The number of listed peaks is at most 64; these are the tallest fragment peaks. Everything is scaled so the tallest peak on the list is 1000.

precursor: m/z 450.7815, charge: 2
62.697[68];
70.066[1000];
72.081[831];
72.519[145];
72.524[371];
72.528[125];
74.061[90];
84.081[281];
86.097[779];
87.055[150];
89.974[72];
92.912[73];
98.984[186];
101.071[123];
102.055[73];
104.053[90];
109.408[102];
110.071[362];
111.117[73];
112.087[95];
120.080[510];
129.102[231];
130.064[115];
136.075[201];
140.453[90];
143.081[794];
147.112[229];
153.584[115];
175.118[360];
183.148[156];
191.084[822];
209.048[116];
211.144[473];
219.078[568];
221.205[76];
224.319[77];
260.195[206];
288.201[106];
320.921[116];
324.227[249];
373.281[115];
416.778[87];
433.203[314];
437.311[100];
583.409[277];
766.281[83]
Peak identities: 70.066 [imm(P)], 72.081 [imm(V)], 191.084 [a2], 86.097 [imm(L/I)], 219.078 [b2], 211.144 [PL internal], 84.081 [imm(K-NH3)], 583.409 [y5], 324.227 [PLI internal], 129.102 [y1-H2O], 147.112 [y1], 260.195 [y2], 183.148 [PL-CO internal], 373.281 [y3], 437.311 [PLIL internal], 104.053 [imm(M)]
ID: SMVPLILK [98%]
Formula: C42H77N9O10S; Cleavages seen: 5 of 7; Protein: DNA-binding transcriptional regulator, tetR-type (NITMOv2_4232, A0A0K2GI50); Location: 185-192; Species: Nitrospira moscoviensis

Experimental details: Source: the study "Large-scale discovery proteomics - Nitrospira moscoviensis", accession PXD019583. The material is from Nitrospira moscoviensis. The sample: run type: fraction series; strain: M-1; genome: NZ_CP011801.1; material: cells; medium: NOB mineral salts medium with nitrite; setting: membrane bioreactor, steady state; extract: soluble protein fraction, high pH reversed-phase fractionated; fraction: high pH fraction 6. Proteins were cut into peptides with trypsin. Instrument | Q Exactive.